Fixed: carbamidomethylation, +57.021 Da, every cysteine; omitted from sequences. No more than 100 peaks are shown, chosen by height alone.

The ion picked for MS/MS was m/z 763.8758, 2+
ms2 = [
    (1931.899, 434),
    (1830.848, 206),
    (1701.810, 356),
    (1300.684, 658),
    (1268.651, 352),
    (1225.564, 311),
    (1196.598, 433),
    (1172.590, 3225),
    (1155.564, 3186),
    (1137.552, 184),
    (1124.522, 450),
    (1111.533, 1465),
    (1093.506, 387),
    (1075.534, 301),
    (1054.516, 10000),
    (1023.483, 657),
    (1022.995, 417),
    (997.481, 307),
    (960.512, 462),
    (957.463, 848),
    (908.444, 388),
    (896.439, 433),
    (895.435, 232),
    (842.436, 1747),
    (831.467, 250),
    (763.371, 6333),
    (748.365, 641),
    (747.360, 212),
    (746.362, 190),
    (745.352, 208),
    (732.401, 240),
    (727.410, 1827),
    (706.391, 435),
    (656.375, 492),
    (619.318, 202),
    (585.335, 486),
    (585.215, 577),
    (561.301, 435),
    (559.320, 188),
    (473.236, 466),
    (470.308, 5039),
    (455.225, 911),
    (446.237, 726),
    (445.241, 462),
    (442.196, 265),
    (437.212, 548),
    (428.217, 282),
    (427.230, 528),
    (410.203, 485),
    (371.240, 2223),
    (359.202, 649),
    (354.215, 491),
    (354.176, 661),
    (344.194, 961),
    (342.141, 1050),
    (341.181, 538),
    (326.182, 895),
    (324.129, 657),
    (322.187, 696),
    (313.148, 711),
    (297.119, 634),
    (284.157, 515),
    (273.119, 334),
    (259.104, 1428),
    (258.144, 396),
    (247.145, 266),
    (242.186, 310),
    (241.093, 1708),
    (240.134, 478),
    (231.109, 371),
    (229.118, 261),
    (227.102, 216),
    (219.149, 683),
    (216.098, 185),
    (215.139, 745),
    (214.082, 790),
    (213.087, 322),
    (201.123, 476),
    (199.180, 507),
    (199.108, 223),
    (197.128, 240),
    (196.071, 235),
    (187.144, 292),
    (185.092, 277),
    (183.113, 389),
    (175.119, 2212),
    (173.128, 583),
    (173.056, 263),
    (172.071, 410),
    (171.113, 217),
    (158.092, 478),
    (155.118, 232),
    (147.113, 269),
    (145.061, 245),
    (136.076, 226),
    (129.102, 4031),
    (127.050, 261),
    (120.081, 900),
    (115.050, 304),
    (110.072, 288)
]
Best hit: GGGSITPDDAADVPVR - almost certain, 99%
Precursor error: -0.1 ppm; Explained intensity: 51%; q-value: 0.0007; Precursor neutral mass: 1525.737 Da; Residues the ladder does not order: P14-V15
Fragment ions: b2 (115.050); int. GS-18 (127.050); int. GS (145.061); y1-17 (158.092); int. TP-28 (171.113); b3 (172.071); int. SI-28 (173.128); y1 (175.119); int. SI-18 (183.113); int. PD-28 (185.092); int. IT-28 (187.144); int. VP (197.128); int. TP (199.108); int. SI (201.123); int. PD (213.087); int. IT (215.139); a4 (231.109); int. GSI-18 (240.134); b4-18 (241.093); int. GSI (258.144); b4 (259.104); b5-18 (354.176); y3-17 (354.215); y3 (371.240); a6 (445.241); b6-18 (455.225); y4 (470.308); b6 (473.236); int. PDDAAD (585.215); y5 (585.335); y6 (656.375); y7 (727.410); y8 (842.436); y9 (957.463); y10 (1054.516); y11-18 (1137.552); y11 (1155.564); y12 (1268.651)

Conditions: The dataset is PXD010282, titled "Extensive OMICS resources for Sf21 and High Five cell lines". The study's record names Spodoptera frugiperda and Trichoplusia ni. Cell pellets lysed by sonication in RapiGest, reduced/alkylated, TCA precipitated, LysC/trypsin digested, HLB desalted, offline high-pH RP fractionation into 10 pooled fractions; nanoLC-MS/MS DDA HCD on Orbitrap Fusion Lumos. Experimental condition: strain: Sf21; material: cells; extract: tryptic peptides, high pH reversed-phase prefractionated; method: MaxQuant Andromeda peak list, HCD FTMS. Protease: trypsin. Peaks come from MaxQuant's processed lists, in which most multiply charged fragments are given as 1+.